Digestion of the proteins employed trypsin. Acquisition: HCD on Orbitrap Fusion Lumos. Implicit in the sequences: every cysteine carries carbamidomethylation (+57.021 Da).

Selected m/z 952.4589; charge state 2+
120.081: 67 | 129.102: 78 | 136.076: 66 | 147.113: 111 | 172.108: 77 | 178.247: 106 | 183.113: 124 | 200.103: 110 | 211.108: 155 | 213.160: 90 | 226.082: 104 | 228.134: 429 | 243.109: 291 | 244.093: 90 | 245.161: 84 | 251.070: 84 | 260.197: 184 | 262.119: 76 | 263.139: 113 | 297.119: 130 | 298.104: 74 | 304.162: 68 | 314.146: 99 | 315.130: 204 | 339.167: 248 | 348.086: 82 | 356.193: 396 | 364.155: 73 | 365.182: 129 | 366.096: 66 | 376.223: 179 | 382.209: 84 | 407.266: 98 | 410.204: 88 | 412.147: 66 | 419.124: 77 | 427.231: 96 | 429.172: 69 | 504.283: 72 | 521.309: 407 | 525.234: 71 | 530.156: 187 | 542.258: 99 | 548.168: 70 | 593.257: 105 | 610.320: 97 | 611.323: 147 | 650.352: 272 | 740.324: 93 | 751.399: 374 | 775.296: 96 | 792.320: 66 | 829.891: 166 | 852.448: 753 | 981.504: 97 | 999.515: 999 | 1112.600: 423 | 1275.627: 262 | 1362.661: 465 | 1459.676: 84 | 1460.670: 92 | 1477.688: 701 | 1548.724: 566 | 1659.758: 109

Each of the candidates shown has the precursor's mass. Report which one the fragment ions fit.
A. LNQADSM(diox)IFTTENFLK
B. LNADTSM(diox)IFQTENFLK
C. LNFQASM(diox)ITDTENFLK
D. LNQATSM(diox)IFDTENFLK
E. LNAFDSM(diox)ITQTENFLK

The answer is A. Matched b and y fragment ions: 18 for A, 7 for B, 7 for C, 11 for D and 7 for E.

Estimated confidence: very likely
Peak assignments: 120.08 [imm F], 129.10 [y1-H2O+], 147.11 [y1+], 172.11 [int(QA-CO)], 200.10 [int(QA)], 211.11 [b2-NH3+], 226.08 [int(EN-H2O)], 228.13 [b2+], 243.11 [int(NQ)], 244.09 [int(EN)], 251.07 [int(SM(diox))], 260.20 [y2+], 262.12 [int(NF)], 314.15 [int(NQA)], 315.13 [int(QAD)], 339.17 [b3-NH3+], 348.09 [int(DSM(diox)-H2O)], 356.19 [b3+], 364.16 [int(SM(diox)I)], 366.10 [int(DSM(diox))], 407.27 [y3+], 410.20 [b4-NH3+], 427.23 [b4+], 429.17 [int(NQAD)], 504.28 [y4-NH3+], 521.31 [y4+], 525.23 [b5-NH3+], 542.26 [b5+], 650.35 [y5+], 751.40 [y6+], 775.30 [b7-NH3+], 792.32 [b7+], 829.89 [y14-H2O++], 852.45 [y7+], 981.50 [y8-H2O+], 999.52 [y8+], 1112.60 [y9+], 1275.63 [y10+], 1362.66 [y11+], 1459.68 [y12-H2O+], 1460.67 [y12-NH3+], 1477.69 [y12+], 1548.72 [y13+], 1659.76 [y14-NH3+]